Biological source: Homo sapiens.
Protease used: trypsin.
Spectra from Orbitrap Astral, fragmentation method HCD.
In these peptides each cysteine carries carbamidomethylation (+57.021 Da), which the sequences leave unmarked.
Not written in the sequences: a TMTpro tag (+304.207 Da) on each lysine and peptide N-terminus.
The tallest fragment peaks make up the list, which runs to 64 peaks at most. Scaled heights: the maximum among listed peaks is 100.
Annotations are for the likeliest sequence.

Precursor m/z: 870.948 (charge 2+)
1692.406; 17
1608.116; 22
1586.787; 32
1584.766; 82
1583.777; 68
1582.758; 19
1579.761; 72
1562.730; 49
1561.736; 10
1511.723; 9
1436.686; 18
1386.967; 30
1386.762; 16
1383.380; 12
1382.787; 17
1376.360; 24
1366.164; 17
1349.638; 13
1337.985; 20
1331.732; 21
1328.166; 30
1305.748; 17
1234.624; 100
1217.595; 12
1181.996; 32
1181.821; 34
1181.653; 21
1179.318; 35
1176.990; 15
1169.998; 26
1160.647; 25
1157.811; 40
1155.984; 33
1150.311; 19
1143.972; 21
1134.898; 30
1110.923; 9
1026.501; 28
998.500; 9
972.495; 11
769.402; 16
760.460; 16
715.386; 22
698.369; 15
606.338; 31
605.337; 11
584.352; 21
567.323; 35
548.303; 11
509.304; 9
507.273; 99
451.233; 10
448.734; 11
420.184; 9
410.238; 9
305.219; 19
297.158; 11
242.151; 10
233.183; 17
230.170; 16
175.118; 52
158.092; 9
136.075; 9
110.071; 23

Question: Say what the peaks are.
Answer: y1 +R = 175.118; y5 = 584.352; y6 +M = 715.386; y8 +QE = 972.495; y10 +VY = 1234.624; y11 +D = 1349.638; b2 +SD = 507.273; b3 +V = 606.338; b4 +Y = 769.402; b6 +QE = 1026.501; y1-NH3 = 158.092; y5-NH3 = 567.323; y6-NH3 = 698.369; y10-NH3 = 1217.595; b10-NH3 = 1436.686; int(PAQL) = 410.238; Imm-Y = 136.075

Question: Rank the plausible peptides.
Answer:
1) SDVYQEMPAQLR (confident)

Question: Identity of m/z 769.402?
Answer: You are looking at b4 at m/z 769.402, which corresponds to the first 4 residues (SDVY), charge 1+.